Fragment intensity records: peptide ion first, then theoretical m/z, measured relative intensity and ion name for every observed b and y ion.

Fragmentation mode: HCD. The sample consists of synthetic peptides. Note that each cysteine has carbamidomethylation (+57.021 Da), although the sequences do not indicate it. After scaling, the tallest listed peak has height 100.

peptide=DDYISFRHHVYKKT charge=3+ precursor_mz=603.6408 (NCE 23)
120.066, 12 <y1>
231.061, 17 <b2>
248.160, 17 <y2>
388.227, 24 <y6^2>
394.124, 39 <b3>
456.756, 2 <y7^2>
507.209, 10 <b4>
517.738, 7 <b8^2>
534.807, 5 <y8^2>
539.319, 10 <y4>
586.268, 34 <b9^2>
608.341, 20 <y9^2>
635.802, 17 <b10^2>
638.387, 15 <y5>
651.857, 100 <y10^2>
708.399, 63 <y11^2>
717.333, 2 <b11^2>
775.446, 5 <y6>
781.381, 37 <b12^2>
789.931, 32 <y12^2>
845.428, 24 <b13^2>
1034.469, 10 <b8>

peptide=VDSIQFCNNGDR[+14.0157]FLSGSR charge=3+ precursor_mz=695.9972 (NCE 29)
215.103, 14 <b2>
302.135, 16 <b3>
415.219, 3 <b4>
418.741, 3 <y7^2>
504.765, 3 <y9^2>
561.786, 3 <y10^2>
618.808, 9 <y11^2>
698.823, 35 <y12^2>
772.357, 82 <y13^2>
836.386, 100 <y14^2>
884.410, 3 <b15^2>
892.928, 14 <y15^2>
936.445, 33 <y16^2>
993.958, 22 <y17^2>

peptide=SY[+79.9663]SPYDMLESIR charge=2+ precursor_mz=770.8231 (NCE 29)
175.119, 9 <y1>
288.203, 4 <y2>
331.069, 66 <b2>
375.235, 15 <y3>
418.101, 56 <b3>
504.278, 18 <y4>
562.276, 27 <y9^2>
605.792, 27 <y10^2>
617.362, 19 <y5>
678.217, 4 <b5>
748.402, 24 <y6>
793.244, 3 <b6>
863.429, 37 <y7>
924.284, 2 <b7>
1026.492, 16 <y8>
1123.545, 100 <y9>
1210.577, 47 <y10>

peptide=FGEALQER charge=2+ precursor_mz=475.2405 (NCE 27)
175.119, 9 <y1>
205.097, 54 <b2>
273.156, 4 <y4^2>
304.162, 15 <y2>
334.140, 26 <b3>
373.196, 2 <y6^2>
401.706, 1 <y7^2>
405.177, 14 <b4>
432.220, 39 <y3>
518.261, 3 <b5>
545.304, 52 <y4>
616.341, 75 <y5>
745.384, 54 <y6>
802.405, 100 <y7>

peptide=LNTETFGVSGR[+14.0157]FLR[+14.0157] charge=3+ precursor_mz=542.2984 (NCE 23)
228.134, 18 <b2>
329.182, 5 <b3>
382.232, 2 <y6^2>
458.225, 1 <b4>
460.277, 10 <y8^2>
533.811, 21 <y9^2>
584.335, 51 <y10^2>
648.857, 43 <y11^2>
699.380, 100 <y12^2>
756.402, 40 <y13^2>

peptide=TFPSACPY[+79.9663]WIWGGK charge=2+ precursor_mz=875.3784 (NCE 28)
147.113, 2 <y1>
204.134, 3 <y2>
249.123, 10 <b2>
261.156, 15 <y3>
447.235, 16 <y4>
543.744, 7 <y8^2>
560.319, 4 <y5>
623.759, 9 <y9^2>
746.398, 4 <y6>
751.320, 100 <y12^2>
824.855, 2 <y13^2>
1086.481, 69 <y8>
1246.511, 24 <y9>
1317.549, 8 <y10>
1404.581, 8 <y11>
1501.633, 14 <y12>

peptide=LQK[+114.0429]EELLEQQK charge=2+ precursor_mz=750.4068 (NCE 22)
147.113, 11 <y1>
242.150, 46 <b2>
275.171, 12 <y2>
403.230, 26 <y3>
484.288, 45 <b3>
532.273, 56 <y4>
613.330, 22 <b4>
629.836, 100 <y9^2>
645.357, 43 <y5>
677.354, 11 <b10^2>
693.865, 51 <y10^2>
758.441, 16 <y6>
855.457, 26 <b6>
887.483, 33 <y7>
968.541, 40 <b7>
1016.526, 77 <y8>
1097.584, 32 <b8>
1225.642, 14 <b9>
1258.664, 84 <y9>
1353.701, 16 <b10>

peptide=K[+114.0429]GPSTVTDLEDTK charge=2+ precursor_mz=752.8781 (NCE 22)
147.113, 4 <y1>
248.160, 46 <y2>
300.167, 62 <b2>
363.187, 16 <y3>
484.251, 9 <b4>
585.299, 12 <b5>
603.298, 19 <y11^2>
605.314, 15 <y5>
679.825, 6 <b12^2>
684.367, 25 <b6>
720.341, 15 <y6>
785.415, 10 <b7>
821.389, 33 <y7>
900.442, 21 <b8>
920.457, 20 <y8>
1013.526, 10 <b9>
1021.505, 19 <y9>
1142.569, 11 <b10>
1205.590, 100 <y11>
1257.596, 52 <b11>
1262.611, 22 <y12>
1358.643, 9 <b12>

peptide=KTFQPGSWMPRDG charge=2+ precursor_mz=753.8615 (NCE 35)
230.150, 7 <b2>
347.167, 1 <y3>
444.220, 23 <y4>
501.727, 6 <y9^2>
505.277, 3 <b4>
575.261, 8 <y5>
761.340, 5 <y6>
848.372, 4 <y7>
905.393, 10 <y8>
1002.446, 100 <y9>
1063.503, 1 <b9>
1130.505, 10 <y10>
1277.573, 12 <y11>
1378.621, 8 <y12>

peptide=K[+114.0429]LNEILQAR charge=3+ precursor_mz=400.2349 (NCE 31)
175.119, 17 <y1>
244.153, 2 <y4^2>
246.156, 13 <y2>
356.229, 7 <b2>
374.215, 48 <y3>
413.245, 1 <b6^2>
470.272, 17 <b3>
487.299, 100 <y4>
599.315, 30 <b4>
712.399, 8 <b5>
729.425, 5 <y6>
843.468, 2 <y7>

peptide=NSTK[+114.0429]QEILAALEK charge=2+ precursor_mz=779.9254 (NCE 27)
147.113, 19 <y1>
202.082, 16 <b2>
276.155, 25 <y2>
303.130, 5 <b3>
389.239, 35 <y3>
460.277, 41 <y4>
514.772, 2 <b8^2>
531.314, 45 <y5>
545.268, 18 <b4>
550.291, 4 <b9^2>
585.809, 5 <b10^2>
628.864, 48 <y10^2>
642.351, 2 <b11^2>
644.398, 53 <y6>
673.326, 10 <b5>
679.388, 87 <y11^2>
722.904, 83 <y12^2>
757.482, 34 <y7>
802.369, 11 <b6>
886.524, 61 <y8>
915.453, 17 <b7>
1014.583, 100 <y9>
1028.537, 11 <b8>
1099.574, 10 <b9>
1170.611, 16 <b10>
1256.721, 39 <y10>
1283.695, 7 <b11>
1357.769, 11 <y11>
1412.738, 5 <b12>

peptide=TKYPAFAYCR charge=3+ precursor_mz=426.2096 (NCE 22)
175.119, 3 <y1>
230.150, 5 <b2>
245.637, 4 <b4^2>
249.610, 11 <y3^2>
281.155, 6 <b5^2>
285.129, 17 <y4^2>
335.150, 25 <y2>
354.689, 8 <b6^2>
358.663, 21 <y5^2>
390.208, 5 <b7^2>
393.213, 11 <b3>
442.708, 4 <y7^2>
490.266, 10 <b4>
498.213, 100 <y3>
524.239, 3 <y8^2>
561.303, 55 <b5>
569.250, 97 <y4>
588.287, 3 <y9^2>
708.372, 20 <b6>
716.318, 33 <y5>
779.409, 7 <b7>
787.356, 3 <y6>